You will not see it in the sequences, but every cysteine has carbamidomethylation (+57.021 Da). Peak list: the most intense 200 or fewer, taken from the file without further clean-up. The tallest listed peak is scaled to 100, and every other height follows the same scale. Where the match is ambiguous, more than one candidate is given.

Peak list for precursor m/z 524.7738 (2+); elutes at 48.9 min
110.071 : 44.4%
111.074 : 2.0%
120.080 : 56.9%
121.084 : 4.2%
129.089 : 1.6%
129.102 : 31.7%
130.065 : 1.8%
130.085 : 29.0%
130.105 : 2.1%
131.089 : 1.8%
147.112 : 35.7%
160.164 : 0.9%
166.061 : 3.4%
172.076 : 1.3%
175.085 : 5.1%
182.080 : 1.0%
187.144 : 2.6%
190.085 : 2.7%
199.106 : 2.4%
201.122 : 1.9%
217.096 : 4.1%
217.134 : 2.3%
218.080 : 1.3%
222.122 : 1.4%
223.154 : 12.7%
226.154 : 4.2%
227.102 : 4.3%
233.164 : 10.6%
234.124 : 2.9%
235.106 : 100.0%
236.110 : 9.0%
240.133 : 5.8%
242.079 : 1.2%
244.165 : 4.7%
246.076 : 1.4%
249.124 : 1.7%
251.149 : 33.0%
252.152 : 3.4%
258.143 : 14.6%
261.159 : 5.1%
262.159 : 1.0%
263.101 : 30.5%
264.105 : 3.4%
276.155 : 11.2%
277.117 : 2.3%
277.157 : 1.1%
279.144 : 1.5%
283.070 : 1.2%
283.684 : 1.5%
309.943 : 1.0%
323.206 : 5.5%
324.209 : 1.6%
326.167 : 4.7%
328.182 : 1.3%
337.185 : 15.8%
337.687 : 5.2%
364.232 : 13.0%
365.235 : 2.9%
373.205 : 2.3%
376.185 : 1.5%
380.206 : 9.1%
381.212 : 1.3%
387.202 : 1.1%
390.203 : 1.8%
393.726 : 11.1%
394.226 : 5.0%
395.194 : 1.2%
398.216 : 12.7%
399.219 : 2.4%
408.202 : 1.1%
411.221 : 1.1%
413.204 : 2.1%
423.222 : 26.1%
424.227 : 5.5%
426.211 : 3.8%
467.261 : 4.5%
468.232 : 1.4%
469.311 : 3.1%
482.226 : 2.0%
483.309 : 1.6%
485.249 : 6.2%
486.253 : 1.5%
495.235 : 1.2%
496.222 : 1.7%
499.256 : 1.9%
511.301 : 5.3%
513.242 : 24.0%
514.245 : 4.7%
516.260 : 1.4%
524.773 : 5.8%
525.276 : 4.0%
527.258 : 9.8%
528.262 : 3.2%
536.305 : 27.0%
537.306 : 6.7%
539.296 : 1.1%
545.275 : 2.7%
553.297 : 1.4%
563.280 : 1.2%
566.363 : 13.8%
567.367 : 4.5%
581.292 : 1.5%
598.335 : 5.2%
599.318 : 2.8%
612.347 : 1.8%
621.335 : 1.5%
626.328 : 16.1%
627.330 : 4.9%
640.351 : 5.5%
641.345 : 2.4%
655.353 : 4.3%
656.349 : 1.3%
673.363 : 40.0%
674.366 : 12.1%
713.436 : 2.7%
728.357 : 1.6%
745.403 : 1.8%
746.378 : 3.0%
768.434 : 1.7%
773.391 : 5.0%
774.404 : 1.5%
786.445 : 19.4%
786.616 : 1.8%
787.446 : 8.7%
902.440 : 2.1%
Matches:
1. DFLHLFEK, probability 99%
Formula: C51H73N11O13; Monoisotopic mass: 1047.5389 Da; Mass error: -5.6 ppm; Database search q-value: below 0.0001; Species: Homo sapiens; Observed mass: 1047.533 Da; Order not shown by the fragments: none
Explained peaks: {"110.071": "H immonium", "111.074": "H immonium isotope", "120.080": "F immonium", "121.084": "F immonium isotope", "129.102": "y1-H2O", "130.085": "y1-NH3", "130.105": "y1-H2O isotope", "131.089": "y1-NH3 isotope", "147.112": "y1", "223.154": "int. LH-CO", "233.164": "int. FL-CO", "235.106": "a2", "236.110": "a2 isotope", "249.124": "int. FE-CO", "251.149": "int. LH", "252.152": "int. LH isotope", "258.143": "y2-H2O", "261.159": "int. FL", "263.101": "b2", "264.105": "b2 isotope", "276.155": "y2", "277.117": "int. FE", "277.157": "y2 isotope", "328.182": "y5-H2O^2", "337.185": "y5^2", "337.687": "y5^2 isotope", "364.232": "int. LHL", "365.235": "int. LHL isotope", "376.185": "b3", "387.202": "b6^2", "390.203": "int. LFE", "393.726": "y6^2", "394.226": "y6^2 isotope", "398.216": "int. FLH", "399.219": "int. FLH isotope", "423.222": "y3", "424.227": "y3 isotope", "467.261": "y7^2", "485.249": "a4", "486.253": "a4 isotope", "495.235": "b4-H2O", "511.301": "int. FLHL", "513.242": "b4", "514.245": "b4 isotope", "516.260": "precursor-NH3^2", "524.773": "precursor^2", "525.276": "precursor^2 isotope", "527.258": "int. HLFE", "528.262": "int. HLFE isotope", "536.305": "y4", "537.306": "y4 isotope", "598.335": "a5", "626.328": "b5", "627.330": "b5 isotope", "655.353": "y5-H2O", "673.363": "y5", "674.366": "y5 isotope", "745.403": "a6", "768.434": "y6-H2O", "773.391": "b6", "786.445": "y6", "787.446": "y6 isotope", "902.440": "b7"}

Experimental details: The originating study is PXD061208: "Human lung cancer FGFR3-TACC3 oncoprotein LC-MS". Source organism: Homo sapiens. Experimental condition: strain: A549; material: cell lysate immunoprecipitate; extract: anti-FLAG immunoprecipitation. Digestion: trypsin. Spectra were acquired by HCD fragmentation; the instrument was Orbitrap Exploris 480.